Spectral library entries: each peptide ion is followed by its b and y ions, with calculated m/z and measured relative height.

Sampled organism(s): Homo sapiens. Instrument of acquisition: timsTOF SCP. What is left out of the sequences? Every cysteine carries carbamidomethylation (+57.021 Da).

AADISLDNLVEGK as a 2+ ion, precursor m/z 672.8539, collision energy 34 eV
204.13	67	y2
258.11	98	b3
333.18	68	y3
371.19	72	b4
432.25	86	y4
458.22	76	b5
545.33	23	y5
571.31	42	b6
659.37	30	y6
686.34	55	b7
774.40	74	y7
800.38	34	b8
887.48	100	y8
913.46	46	b9
974.52	82	y9
1012.53	31	b10
1087.60	38	y10
1202.63	34	y11
1273.66	67	y12

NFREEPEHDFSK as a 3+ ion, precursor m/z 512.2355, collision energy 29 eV
317.15	46	y5++
338.66	44	b5++
381.21	54	y3
387.18	30	b6++
418.22	25	b3
430.20	100	y7++
496.24	38	y4
520.23	65	b8++
547.26	21	b4
577.75	49	b9++
633.30	22	y5
651.28	91	b10++
676.30	84	b5
694.80	32	b11++
710.83	51	y11++
762.34	38	y6
773.36	25	b6
859.39	18	y7
902.40	56	b7
1039.46	15	b8

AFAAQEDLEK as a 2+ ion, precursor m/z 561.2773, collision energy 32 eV
219.11	9	b2
276.16	12	y2
290.15	43	b3
361.19	6	b4
389.24	38	y3
489.25	9	b5
504.27	52	y4
633.31	52	y5
733.32	8	b7
761.37	73	y6
832.40	70	y7
846.40	4	b8
903.44	100	y8
1050.51	6	y9

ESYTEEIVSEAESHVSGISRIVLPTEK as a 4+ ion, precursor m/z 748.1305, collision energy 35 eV
474.26	100	y4
481.19	98	b4
587.34	92	y5
739.28	46	b6
811.96	93	y15++
912.00	38	y17++
1020.04	33	y19++
1069.58	56	y20++

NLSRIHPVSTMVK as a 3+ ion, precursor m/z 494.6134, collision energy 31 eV
228.13	26	b2
246.18	35	y2
361.21	100	b6++
377.22	43	y3
381.21	83	y7++
409.74	9	b7++
459.27	31	b8++
471.27	47	b4
478.27	18	y4
502.79	48	b9++
506.29	36	y9++
553.31	31	b10++
565.30	94	y5
584.34	54	y10++
584.35	22	b5
618.83	22	b11++
627.85	15	y11++
664.37	20	y6
684.40	58	y12++
721.41	89	b6
761.42	44	y7
818.46	18	b7
898.48	26	y8
917.53	24	b8
1105.61	23	b10
1236.65	26	b11

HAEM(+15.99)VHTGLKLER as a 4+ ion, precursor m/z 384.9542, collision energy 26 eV
304.16	100	y2
338.15	85	b3
417.25	75	y3
485.18	80	b4
545.34	58	y4
584.25	87	b5
816.49	55	y7
953.55	83	y8

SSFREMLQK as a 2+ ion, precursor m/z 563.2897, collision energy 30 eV
322.14	55	b3
388.26	47	y3
478.24	29	b4
607.28	67	b5
648.34	38	y5
738.32	12	b6
804.44	54	y6
851.41	100	b7
951.51	27	y7
979.47	30	b8

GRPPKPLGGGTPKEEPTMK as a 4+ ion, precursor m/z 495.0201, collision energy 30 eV
278.15	34	y2
311.18	64	b3
373.74	65	b7++
379.20	48	y3
476.25	50	y4
480.25	58	y8++
509.79	89	b11++
536.33	100	b5
558.32	70	b12++
587.79	79	y11++
605.30	52	y5
616.30	75	y12++
633.38	45	b6
672.85	68	y13++
721.37	41	y14++
734.34	42	y6
785.42	20	y15++
862.43	26	y7
959.49	5	y8
1231.60	25	y12

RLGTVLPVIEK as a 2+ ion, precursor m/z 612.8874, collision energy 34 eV
389.24	61	y3
527.33	56	b5
585.36	100	y5
640.41	67	b6
737.47	64	b7
836.54	69	b8
949.62	10	b9